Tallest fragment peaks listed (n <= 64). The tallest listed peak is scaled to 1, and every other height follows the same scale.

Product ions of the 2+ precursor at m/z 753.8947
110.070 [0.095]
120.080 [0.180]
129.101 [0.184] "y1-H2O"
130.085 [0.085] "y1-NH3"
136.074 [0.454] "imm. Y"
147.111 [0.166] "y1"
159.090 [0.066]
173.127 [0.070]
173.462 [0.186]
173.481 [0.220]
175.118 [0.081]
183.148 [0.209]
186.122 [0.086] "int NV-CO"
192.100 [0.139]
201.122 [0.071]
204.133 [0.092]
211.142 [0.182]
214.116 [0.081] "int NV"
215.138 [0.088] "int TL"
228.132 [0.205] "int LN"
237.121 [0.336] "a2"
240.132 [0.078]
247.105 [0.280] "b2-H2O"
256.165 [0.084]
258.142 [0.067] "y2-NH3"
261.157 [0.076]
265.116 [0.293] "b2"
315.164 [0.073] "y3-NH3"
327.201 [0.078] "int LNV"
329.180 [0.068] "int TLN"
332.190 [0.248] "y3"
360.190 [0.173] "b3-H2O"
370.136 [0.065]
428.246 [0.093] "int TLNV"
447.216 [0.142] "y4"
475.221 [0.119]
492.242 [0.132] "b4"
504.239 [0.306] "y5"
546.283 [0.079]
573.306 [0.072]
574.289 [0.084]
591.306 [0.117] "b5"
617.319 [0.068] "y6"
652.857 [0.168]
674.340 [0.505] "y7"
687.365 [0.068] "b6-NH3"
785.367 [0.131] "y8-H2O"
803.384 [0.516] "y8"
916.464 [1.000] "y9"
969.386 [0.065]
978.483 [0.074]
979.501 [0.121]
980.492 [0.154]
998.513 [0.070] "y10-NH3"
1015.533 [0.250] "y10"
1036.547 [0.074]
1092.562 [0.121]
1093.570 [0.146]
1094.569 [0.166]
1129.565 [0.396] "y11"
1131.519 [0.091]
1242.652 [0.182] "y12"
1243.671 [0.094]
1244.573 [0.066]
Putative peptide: YTLNVLEGLGDGQK, very strong, 99%
Precursor mass error: +1.5 ppm

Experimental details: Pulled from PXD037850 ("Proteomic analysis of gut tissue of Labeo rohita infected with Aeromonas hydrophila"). Organism: Labeo rohita. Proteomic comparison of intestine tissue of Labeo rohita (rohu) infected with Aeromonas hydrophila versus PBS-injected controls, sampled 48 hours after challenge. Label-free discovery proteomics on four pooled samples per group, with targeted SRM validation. Conditions of this sample: material: intestine tissue; treatment: vehicle (PBS injection); time: 48 hours post infection. Proteins were subjected to digestion with trypsin. Mass spectrometer Orbitrap Fusion, fragmentation HCD.